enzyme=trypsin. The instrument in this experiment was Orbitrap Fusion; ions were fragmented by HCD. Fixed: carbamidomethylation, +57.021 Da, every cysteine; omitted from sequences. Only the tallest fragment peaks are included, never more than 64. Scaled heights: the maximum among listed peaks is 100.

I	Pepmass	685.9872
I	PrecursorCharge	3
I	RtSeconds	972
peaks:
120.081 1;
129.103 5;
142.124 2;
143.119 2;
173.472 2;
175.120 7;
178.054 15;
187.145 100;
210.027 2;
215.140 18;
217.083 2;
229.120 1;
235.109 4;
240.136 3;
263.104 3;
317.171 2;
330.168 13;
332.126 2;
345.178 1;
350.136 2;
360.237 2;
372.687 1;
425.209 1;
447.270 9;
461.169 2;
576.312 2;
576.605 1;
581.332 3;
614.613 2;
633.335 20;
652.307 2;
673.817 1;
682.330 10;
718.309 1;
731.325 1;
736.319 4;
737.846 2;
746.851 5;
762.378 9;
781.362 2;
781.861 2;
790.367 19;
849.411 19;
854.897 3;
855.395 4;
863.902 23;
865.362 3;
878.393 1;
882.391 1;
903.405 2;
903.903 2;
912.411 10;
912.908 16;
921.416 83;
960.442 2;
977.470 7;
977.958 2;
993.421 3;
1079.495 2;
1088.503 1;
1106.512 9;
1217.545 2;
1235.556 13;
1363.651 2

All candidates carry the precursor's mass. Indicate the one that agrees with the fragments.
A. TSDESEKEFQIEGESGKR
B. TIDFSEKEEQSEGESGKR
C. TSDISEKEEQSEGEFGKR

Option B: TIDFSEKEEQSEGESGKR.

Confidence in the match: firm
Peak assignments:
175.120 → y1
360.237 → y3
447.270 → y4
576.312 → y5
633.335 → y6
317.171 → y6²⁺
762.378 → y7
849.411 → y8
425.209 → y8²⁺
977.470 → y9
1106.512 → y10
1235.556 → y11
1363.651 → y12
682.330 → y12²⁺
746.851 → y13²⁺
790.367 → y14²⁺
863.902 → y15²⁺
921.416 → y16²⁺
614.613 → y16³⁺
977.958 → y17²⁺
652.307 → y17³⁺
215.140 → b2
330.168 → b3
1079.495 → b9
372.687 → y7-H2O²⁺
960.442 → y9-NH3
1088.503 → y10-H2O
1217.545 → y11-H2O
673.817 → y12-NH3²⁺
737.846 → y13-H2O²⁺
781.362 → y14-H2O²⁺
781.861 → y14-NH3²⁺
854.897 → y15-H2O²⁺
855.395 → y15-NH3²⁺
912.411 → y16-H2O²⁺
912.908 → y16-NH3²⁺
187.145 → a2
217.083 → int SE
229.120 → int ID
235.109 → int FS
263.104 → int DF
332.126 → int DFS-H2O
345.178 → int SEK
350.136 → int DFS
120.081 → Imm-F